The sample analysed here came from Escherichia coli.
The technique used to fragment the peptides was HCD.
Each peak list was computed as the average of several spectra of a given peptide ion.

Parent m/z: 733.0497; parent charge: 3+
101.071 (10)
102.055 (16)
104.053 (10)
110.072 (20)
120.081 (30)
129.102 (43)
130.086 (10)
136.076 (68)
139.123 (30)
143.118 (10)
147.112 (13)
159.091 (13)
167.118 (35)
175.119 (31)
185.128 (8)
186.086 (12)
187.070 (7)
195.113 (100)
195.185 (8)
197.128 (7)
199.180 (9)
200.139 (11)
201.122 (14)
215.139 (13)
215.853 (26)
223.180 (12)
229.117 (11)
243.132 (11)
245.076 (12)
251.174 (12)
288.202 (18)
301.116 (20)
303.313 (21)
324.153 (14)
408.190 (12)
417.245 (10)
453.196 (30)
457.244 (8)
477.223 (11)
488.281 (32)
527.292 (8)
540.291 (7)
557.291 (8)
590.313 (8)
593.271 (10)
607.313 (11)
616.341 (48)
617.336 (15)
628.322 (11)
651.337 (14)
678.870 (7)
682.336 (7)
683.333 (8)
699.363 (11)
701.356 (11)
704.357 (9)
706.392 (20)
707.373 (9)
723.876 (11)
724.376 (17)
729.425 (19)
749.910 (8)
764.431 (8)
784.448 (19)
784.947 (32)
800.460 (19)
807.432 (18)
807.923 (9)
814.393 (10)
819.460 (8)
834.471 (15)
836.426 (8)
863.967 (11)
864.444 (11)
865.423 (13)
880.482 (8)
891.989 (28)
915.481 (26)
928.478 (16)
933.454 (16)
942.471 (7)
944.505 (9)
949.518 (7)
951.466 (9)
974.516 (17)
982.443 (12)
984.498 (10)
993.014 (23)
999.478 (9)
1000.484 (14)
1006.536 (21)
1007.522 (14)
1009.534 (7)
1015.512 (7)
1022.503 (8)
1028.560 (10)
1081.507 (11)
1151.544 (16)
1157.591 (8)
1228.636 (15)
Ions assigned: 101.071 -> Imm-Q, 102.055 -> Imm-E, 175.119 -> y(1), 185.128 -> a(2), 195.113 -> b(2)-H2O, 288.202 -> y(2), 324.153 -> b(3)-H2O, 417.245 -> y(3), 453.196 -> b(4)-H2O, 488.281 -> y(4), 616.341 -> y(5), 617.336 -> y(5) M+1, 678.870 -> y(12)++, 729.425 -> y(6), 749.910 -> y(14)++, 800.460 -> y(7), 807.432 -> y(15)++, 807.923 -> y(15)++ M+1, 863.967 -> y(16)++, 915.481 -> y(8), 928.478 -> y(17)++, 951.466 -> b(9)-H2O, 984.498 -> y(18)-NH3++, 993.014 -> y(18)++, 1022.503 -> b(10)-H2O, 1028.560 -> y(9), 1151.544 -> b(11)-H2O, 1157.591 -> y(10), 1228.636 -> y(11)
Top candidate: [+42.0106]-LGEELDAAKAELDALQAEIR, 0.99
Modifications: acetylation on the N-terminus | Molecular formula: C94H157N25O35 | Theoretical neutral mass: 2196.1274 Da | Organism: Escherichia coli